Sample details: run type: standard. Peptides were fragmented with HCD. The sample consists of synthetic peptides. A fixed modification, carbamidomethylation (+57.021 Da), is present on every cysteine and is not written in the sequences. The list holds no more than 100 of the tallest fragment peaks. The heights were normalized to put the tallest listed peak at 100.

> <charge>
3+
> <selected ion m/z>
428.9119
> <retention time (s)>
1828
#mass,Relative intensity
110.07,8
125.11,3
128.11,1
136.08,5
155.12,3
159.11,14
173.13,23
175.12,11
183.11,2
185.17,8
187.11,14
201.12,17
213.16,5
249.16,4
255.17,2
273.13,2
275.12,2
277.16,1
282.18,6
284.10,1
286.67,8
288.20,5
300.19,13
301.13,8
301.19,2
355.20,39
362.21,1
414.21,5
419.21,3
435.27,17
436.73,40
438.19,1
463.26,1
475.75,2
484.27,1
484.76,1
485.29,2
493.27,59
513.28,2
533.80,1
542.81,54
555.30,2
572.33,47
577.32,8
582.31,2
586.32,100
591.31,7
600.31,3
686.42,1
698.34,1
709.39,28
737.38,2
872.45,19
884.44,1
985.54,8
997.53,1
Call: LSVLYHHFIR
Probability correct: 0.99
Modified residues: none
Chemical formula: C62H93N17O13
Monoisotopic mass: 1283.7139 Da
Bonds covered: 9 of 9
What each peak is:
ion	m/z
Imm-H	110.07
Imm-Y	136.08
internal SV-CO	159.11
a2	173.13
y1	175.12
b2-H2O	183.11
internal VL-CO	185.17
internal SV	187.11
b2	201.12
internal VL	213.16
internal LY-CO	249.16
internal YH-CO	273.13
internal HH	275.12
internal LY	277.16
b3-H2O	282.18
y4++	286.67
y2	288.20
b3	300.19
internal YH	301.13
y5++	355.20
y8+++	362.21
internal LYH	414.21
y3	435.27
y6++	436.73
internal YHH	438.19
internal SVLY	463.26
y7-NH3++	484.76
y7++	493.27
internal VLYH	513.28
y8++	542.81
y4-NH3	555.30
y4	572.33
y9-H2O++	577.32
y9++	586.32
y5	709.39
y6	872.45
y7	985.54
b8	997.53